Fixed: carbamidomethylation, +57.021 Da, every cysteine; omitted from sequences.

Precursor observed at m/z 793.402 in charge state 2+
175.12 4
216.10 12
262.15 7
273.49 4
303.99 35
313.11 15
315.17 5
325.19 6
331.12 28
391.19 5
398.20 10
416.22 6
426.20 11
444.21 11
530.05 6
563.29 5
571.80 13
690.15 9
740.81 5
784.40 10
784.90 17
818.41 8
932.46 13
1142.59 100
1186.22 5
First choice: QSDIPINGWAIESR (very strong)
PTMs: none
Elemental formula: C69H108N20O23
Bonds covered: 8 of 13
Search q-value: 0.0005
Source protein: Propionyl-CoA carboxylase alpha chain, mitochondrial (pcca, Q6DGE2)
Position in protein: 367-380
Residues whose order the peaks leave open: Q1-S2, P5-I6, G8-I11
Marked peaks: y1 175.12 | b2 216.10 | y2 262.15 | b3-H2O 313.11 | int PIN 325.19 | b3 331.12 | y3 391.19 | a4 416.22 | b4-H2O 426.20 | b4 444.21 | y10^2+ 571.80 | p-H2O^2+ 784.40 | p-H2O^2+ M+1 784.90 | y7 818.41 | y8 932.46 | y10 1142.59

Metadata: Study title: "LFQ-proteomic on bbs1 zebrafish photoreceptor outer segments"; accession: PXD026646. Organism: Danio rerio. The sample: material: photoreceptor outer segments (retina); genotype: wild type sibling; time: adult, 5 months; extract: sucrose gradient enriched outer segments. The peptides result from digestion with trypsin. MS/MS on Q Exactive HF, fragmentation by HCD.